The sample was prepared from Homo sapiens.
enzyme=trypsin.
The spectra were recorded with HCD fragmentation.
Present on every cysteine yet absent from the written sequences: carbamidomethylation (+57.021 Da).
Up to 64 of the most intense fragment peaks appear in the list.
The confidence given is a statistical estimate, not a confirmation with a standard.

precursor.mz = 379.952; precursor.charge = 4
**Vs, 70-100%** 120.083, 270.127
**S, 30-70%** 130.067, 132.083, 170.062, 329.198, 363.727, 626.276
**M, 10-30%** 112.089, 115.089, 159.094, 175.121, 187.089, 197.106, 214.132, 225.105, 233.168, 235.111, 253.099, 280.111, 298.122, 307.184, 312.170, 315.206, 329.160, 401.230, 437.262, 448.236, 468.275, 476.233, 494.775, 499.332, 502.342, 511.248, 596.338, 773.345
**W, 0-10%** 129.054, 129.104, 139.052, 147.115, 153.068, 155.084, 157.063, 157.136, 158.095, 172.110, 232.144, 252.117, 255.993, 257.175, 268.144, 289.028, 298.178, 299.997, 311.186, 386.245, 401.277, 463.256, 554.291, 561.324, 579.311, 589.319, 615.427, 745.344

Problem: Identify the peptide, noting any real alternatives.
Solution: EWGRDFLQRPGR
Assignment confidence: 99%
Competing matches: none

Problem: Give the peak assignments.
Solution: 112.089 imm(R-NH3) | 120.083 imm(F) | 155.084 internal PG | 158.095 y1-NH3 | 159.094 imm(W) | 175.121 y1 | 214.132 y2-H2O | 232.144 y2 | 298.122 b2-H2O | 307.184 y5(2+) | 311.186 y3-H2O | 312.170 y3-NH3 | 329.160 internal GRD | 329.198 y3 | 363.727 y6(2+) | 401.230 y10(3+) | 437.262 y7(2+) | 448.236 b11(3+) | 463.256 y11(3+) | 468.275 y4-NH3 | 476.233 internal GRDF | 494.775 y8(2+) | 511.248 b4-H2O | 596.338 y5-NH3 | 626.276 b5-H2O | 773.345 b6-H2O

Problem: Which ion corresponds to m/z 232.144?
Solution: m/z 232.144 corresponds to y2, i.e. the last 2 residues (GR), charge 1+.

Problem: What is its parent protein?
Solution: Leukocyte immunoglobulin-like receptor subfamily A member 3 (LILRA3, Q8N6C8), residues 260 to 271.

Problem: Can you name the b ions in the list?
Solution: b11.